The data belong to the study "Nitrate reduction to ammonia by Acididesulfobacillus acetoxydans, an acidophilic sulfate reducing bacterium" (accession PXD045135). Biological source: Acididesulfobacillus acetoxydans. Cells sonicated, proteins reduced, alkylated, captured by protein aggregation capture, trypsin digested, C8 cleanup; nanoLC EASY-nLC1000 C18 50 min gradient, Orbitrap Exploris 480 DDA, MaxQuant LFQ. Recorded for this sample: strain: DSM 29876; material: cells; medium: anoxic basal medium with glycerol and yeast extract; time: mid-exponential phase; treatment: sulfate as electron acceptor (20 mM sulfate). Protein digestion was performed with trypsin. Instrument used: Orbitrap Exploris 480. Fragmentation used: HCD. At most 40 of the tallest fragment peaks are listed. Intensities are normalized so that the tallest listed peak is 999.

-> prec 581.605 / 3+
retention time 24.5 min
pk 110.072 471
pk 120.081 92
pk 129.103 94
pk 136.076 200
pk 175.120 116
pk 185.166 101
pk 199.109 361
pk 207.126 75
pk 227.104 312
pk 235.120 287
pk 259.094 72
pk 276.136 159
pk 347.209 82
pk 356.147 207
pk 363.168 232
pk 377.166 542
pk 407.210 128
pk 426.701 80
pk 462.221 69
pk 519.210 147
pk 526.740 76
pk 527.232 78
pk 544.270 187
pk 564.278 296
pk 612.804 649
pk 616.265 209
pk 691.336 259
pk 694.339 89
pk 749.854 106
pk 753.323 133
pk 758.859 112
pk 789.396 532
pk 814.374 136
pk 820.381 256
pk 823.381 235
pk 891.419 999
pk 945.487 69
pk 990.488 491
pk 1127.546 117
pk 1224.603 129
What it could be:
- PEEYPHVAEFHTMR: secure, 99%
Mods: none
Chemical formula: C78H111N21O23S
Protein's organism: Acididesulfobacillus acetoxydans
Measured neutral mass: 1741.793 Da
Identified fragments:
mz,ion
175.12,y1
407.21,y3
544.27,y4
691.34,y5
820.38,y6
891.42,y7
990.49,y8
1127.55,y9
564.28,y9²⁺
1224.60,y10
612.80,y10²⁺
694.34,y11²⁺
758.86,y12²⁺
823.38,y13²⁺
227.10,b2
356.15,b3
519.21,b4
616.27,b5
753.32,b6
377.17,b6²⁺
426.70,b7²⁺
462.22,b8²⁺
526.74,b9²⁺
749.85,y12-H2O²⁺
814.37,y13-H2O²⁺
199.11,a2
207.13,PH-CO internal
235.12,PH internal
259.09,EE internal
527.23,EYPH internal
110.07,immonium H
120.08,immonium F
136.08,immonium Y